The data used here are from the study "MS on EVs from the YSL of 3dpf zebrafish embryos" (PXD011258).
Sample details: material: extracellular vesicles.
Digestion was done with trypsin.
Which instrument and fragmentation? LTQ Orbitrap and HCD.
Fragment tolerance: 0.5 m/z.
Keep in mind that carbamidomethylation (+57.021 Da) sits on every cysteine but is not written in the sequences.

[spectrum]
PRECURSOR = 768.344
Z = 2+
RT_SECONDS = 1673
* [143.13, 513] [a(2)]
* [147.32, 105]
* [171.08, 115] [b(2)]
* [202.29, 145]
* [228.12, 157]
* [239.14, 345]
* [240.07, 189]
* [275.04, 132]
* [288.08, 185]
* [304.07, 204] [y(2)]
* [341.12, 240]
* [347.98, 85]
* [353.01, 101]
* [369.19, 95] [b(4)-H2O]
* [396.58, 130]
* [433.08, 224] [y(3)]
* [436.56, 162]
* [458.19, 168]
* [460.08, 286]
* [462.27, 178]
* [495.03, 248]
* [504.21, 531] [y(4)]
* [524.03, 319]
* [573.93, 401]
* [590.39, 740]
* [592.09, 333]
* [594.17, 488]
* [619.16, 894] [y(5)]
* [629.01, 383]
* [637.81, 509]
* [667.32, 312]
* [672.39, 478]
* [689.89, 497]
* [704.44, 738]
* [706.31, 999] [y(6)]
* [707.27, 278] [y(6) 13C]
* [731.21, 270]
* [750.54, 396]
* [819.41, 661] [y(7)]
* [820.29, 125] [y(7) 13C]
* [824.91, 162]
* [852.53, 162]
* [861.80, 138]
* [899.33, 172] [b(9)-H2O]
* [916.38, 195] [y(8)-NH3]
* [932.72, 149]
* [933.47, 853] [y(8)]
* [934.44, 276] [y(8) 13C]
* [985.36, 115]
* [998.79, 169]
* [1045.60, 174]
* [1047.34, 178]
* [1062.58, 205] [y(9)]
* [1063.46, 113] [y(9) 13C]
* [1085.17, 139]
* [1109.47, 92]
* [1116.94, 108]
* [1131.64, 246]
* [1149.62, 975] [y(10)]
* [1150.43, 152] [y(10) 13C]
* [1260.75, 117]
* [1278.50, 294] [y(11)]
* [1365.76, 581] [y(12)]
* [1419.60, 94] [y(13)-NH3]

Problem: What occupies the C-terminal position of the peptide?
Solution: Arginine [R].

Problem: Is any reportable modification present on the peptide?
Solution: No.

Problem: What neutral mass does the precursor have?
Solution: Applying (m/z − 1.00728) × 2 yields 1534.673 Da.

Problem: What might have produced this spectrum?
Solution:
1. VASESENLSDAEER (0.99)

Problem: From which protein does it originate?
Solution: Myosin heavy chain, fast skeletal muscle (zgc:66156, A0AB32TF38), residues 894 to 907; number of other genes with the same peptide: 5.

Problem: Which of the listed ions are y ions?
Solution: y2, y3, y4, y5, y6, y7, y8, y9, y10, y11 and y12.